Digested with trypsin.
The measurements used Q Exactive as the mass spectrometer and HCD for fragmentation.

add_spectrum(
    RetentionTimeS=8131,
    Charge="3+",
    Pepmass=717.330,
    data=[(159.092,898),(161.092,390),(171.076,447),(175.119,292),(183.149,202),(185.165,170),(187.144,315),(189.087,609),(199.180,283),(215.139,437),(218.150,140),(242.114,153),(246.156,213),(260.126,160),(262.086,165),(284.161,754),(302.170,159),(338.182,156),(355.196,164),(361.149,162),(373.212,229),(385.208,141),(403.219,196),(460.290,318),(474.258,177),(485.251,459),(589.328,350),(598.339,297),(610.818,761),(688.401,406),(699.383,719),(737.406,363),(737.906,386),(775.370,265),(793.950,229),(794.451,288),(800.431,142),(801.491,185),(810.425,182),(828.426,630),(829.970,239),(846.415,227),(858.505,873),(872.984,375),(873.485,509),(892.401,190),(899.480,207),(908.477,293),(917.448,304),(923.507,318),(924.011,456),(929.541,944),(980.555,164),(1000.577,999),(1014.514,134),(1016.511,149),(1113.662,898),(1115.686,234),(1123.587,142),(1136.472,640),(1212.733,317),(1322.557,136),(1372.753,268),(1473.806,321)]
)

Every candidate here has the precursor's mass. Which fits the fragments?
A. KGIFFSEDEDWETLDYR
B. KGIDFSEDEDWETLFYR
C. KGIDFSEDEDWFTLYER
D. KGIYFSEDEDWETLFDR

(B)
The number of matched b and y ions is 2 for A, 10 for B, 6 for C and 1 for D.

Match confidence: almost certain, 99%
Fragment annotation: 159.09 is W immonium, 175.12 is y1, 338.18 is y2, 485.25 is y3, 598.34 is y4, 699.38 is y5, 828.43 is y6, 892.40 is b8, 1014.51 is y7, 1136.47 is b10, 1322.56 is b11
Apparently also in the isolation window: STLTSAITC(+57.02)VLAAGLVEGGKAK/3 at m/z 716.40, with 189.09 is b2, 218.15 is y2, 302.17 is b3, 403.22 is b4, 460.29 is y5, 589.33 is y6, 688.40 is y7, 858.51 is y9, 929.54 is y10, 1000.58 is y11, 1113.66 is y12, 1212.73 is y13, 1473.81 is y15